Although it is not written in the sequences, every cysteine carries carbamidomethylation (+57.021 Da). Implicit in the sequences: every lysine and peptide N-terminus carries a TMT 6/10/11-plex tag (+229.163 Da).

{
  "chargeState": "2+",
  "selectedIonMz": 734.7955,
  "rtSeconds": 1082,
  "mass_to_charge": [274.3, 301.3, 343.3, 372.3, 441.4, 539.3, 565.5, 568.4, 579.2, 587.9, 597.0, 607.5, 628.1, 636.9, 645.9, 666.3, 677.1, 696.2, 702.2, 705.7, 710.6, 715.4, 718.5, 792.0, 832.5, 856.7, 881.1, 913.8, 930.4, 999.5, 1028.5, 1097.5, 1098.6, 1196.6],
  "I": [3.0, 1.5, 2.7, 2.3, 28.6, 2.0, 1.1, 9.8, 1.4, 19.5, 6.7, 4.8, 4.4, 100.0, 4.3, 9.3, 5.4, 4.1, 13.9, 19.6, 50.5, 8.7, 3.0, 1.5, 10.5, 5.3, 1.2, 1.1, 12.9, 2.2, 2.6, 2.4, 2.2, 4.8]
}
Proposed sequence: AAS[Phospho]PS[Phospho]PQS[Phospho]VR
ID confidence: 0.99
PTMs: phosphorylation on S3, phosphorylation on S5 and phosphorylation on S8; Theoretical neutral mass: 1467.5764 Da; Precursor error: +0.0 ppm; Intensity explained: 26%; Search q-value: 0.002; Precursor neutral mass: 1467.576 Da; Residues whose order the peaks leave open: P4-S5, P6-Q7, V9-R10
Ion assignments:
274.3 → y2
301.3 → b1
343.3 → y3-H3PO4
372.3 → b2
441.4 → b3-H3PO4 or y3
539.3 → b3
568.4 → y5-H3PO4
666.3 → y5
832.5 → y7-H3PO4
930.4 → y7
999.5 → y8-H3PO4
1028.5 → b7
1196.6 → b9-H3PO4

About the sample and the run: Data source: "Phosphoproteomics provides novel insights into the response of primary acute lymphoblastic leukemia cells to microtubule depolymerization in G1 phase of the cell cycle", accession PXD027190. Sample source (organism): Homo sapiens. Recorded for this sample: strain: ALL-5 primary acute lymphoblastic leukemia cells; material: cells (G1 phase, elutriated); health: acute lymphoblastic leukemia; medium: Iscove's Modified Dulbecco's Medium with supplements; extract: phosphopeptide enriched (TiO2 and Fe-NTA). Proteolysis was carried out with trypsin. The spectra were recorded on Orbitrap Fusion Lumos. Expect fragment mass errors of up to 0.5 m/z.